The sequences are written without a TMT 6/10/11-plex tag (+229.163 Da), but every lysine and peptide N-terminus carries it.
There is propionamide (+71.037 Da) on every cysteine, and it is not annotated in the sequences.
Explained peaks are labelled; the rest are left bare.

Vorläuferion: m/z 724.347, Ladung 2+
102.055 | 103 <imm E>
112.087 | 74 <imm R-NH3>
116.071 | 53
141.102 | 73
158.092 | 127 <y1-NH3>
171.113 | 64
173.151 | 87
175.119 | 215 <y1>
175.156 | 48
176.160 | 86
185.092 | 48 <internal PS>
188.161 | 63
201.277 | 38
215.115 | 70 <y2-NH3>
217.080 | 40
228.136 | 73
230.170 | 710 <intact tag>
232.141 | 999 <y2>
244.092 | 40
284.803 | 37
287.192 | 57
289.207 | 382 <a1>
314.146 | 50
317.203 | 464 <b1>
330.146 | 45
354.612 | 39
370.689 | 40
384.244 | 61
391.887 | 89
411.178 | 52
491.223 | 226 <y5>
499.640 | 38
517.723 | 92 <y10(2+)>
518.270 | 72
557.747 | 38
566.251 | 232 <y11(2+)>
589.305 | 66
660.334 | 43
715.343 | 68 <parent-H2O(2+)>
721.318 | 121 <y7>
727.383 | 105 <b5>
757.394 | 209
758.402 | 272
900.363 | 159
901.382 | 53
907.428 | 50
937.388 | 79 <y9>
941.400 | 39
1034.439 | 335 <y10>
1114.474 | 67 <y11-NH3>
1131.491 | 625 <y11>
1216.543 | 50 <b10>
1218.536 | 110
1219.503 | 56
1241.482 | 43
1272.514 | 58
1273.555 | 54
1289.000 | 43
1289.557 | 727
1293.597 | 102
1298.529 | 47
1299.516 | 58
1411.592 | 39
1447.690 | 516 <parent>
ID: SPPSETEGSDGR (prob. 99%)
Formula: C55[13C]4H95N16[15N]O25; Matched intensity: 62%; Cleavages seen: 7 of 11; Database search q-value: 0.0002; Protein's organism: Mus musculus; Observed mass: 1446.679 Da; Order not shown by the fragments: S4-E5, T6-E7, G8-D10

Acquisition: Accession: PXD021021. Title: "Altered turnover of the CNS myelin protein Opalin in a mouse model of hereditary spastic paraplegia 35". Source organism: Mus musculus. The sample: material: brain myelin; mixed conditions: wild type and FA2H knockout at 6, 13 and 17 months. Digestion enzyme: trypsin. Acquisition instrument: LTQ Orbitrap Velos. Where isotope peaks gave a fragment's charge, it was converted to its singly charged m/z.